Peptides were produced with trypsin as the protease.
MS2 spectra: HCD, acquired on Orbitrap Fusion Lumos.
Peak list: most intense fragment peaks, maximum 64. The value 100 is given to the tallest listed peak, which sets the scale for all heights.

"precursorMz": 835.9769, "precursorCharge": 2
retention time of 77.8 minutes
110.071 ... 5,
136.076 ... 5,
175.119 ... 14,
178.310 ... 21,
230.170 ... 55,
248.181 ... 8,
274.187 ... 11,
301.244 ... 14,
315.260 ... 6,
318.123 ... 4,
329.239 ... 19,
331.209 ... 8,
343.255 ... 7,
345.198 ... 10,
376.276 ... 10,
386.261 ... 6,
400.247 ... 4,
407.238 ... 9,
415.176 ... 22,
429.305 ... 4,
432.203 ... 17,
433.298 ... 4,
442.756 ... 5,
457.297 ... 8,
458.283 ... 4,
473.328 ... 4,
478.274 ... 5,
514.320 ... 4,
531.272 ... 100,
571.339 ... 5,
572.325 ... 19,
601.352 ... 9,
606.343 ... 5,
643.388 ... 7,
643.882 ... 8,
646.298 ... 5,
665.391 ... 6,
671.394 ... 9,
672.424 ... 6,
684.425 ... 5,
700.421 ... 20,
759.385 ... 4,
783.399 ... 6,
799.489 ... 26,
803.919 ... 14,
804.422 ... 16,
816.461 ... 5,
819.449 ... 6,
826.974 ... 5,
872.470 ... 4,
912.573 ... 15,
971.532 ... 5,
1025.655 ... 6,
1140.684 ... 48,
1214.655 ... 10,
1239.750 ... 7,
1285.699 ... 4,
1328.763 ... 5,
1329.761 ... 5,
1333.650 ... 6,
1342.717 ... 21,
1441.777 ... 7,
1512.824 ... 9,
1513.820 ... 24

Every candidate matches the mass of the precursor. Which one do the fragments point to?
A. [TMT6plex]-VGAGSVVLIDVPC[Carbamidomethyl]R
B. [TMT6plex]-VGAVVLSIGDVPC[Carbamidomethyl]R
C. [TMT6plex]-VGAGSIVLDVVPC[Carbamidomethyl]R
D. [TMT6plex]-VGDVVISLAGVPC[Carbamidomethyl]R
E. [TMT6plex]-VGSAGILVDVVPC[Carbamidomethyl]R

A
For the b and y ions, the match counts are 21 for A, 13 for B, 13 for C, 9 for D and 10 for E.

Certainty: 0.99
Annotated peaks: [(175.119, "y1"), (432.203, "y3"), (531.272, "y4"), (646.298, "y5"), (759.385, "y6"), (872.470, "y7"), (971.532, "y8"), (1214.655, "y11"), (1285.699, "y12"), (1342.717, "y13"), (329.239, "b1"), (386.261, "b2"), (457.297, "b3"), (514.320, "b4"), (601.352, "b5"), (700.421, "b6"), (799.489, "b7"), (912.573, "b8"), (1025.655, "b9"), (1140.684, "b10"), (1239.750, "b11"), (318.123, "y2-NH3"), (415.176, "y3-NH3"), (301.244, "a1"), (429.305, "a3"), (672.424, "a6"), (826.974, "precursor-H2O++"), (230.170, "cleaved tag")]